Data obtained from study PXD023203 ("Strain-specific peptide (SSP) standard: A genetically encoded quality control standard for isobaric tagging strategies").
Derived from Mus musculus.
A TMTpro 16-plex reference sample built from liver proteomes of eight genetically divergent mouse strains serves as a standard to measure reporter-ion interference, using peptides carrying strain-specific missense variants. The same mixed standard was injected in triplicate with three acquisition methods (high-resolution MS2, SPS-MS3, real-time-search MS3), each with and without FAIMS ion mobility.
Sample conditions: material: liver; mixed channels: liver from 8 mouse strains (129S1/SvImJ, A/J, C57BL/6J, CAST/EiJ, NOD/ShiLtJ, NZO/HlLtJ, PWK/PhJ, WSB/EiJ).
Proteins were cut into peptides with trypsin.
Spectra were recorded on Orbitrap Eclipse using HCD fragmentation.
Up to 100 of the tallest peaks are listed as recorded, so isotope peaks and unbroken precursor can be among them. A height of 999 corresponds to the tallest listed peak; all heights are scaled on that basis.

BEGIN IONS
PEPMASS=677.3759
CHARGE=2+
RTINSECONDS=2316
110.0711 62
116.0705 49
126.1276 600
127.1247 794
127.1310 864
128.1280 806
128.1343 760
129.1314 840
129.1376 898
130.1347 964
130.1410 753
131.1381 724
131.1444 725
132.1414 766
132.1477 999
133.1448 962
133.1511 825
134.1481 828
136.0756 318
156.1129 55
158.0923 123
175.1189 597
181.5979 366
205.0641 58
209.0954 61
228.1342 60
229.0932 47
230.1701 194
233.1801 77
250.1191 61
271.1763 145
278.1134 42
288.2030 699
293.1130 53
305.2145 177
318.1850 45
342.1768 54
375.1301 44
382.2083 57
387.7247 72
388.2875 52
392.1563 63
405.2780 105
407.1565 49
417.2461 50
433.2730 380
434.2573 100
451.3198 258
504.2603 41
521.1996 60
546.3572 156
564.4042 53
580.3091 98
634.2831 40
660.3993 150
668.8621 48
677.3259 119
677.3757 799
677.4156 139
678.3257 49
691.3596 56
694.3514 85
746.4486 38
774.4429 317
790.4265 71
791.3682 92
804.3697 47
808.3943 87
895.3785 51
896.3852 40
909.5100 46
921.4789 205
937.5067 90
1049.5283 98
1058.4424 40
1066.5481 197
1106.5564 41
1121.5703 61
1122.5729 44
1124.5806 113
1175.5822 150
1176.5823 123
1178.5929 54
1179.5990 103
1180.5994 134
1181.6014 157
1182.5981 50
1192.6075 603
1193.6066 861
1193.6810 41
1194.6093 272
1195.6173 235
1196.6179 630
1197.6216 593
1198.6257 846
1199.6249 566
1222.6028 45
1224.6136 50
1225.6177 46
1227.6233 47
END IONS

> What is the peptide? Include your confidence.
{"[+304.2071]-QLNNYEIR": "high"}

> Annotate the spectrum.
y1 (175.1189), y2 (288.2030), y3 (417.2461), y4 (580.3091), y5 (694.3514), y6 (808.3943), y7 (921.4789), b1 (433.2730), b2 (546.3572), b3 (660.3993), b4 (774.4429), b5 (937.5067), b6 (1066.5481), y1-NH3 (158.0923), y2-NH3 (271.1763), y6-NH3 (791.3682), b6-NH3 (1049.5283), a1 (405.2780), a4 (746.4486), a5 (909.5100), p-NH3 2+ (668.8621), p 2+ (677.3757), internal LNN (342.1768), internal NNY (392.1563), internal NYE (407.1565), internal NNYE (521.1996), imm. Y (136.0756), intact tag (305.2145), tag reporter (126.1276), tag reporter (127.1247), tag reporter (127.1310), tag reporter (128.1280), tag reporter (128.1343), tag reporter (129.1314), tag reporter (129.1376), tag reporter (130.1347), tag reporter (130.1410), tag reporter (131.1381), tag reporter (131.1444), tag reporter (132.1414), tag reporter (132.1477), tag reporter (133.1448), tag reporter (133.1511), tag reporter (134.1481)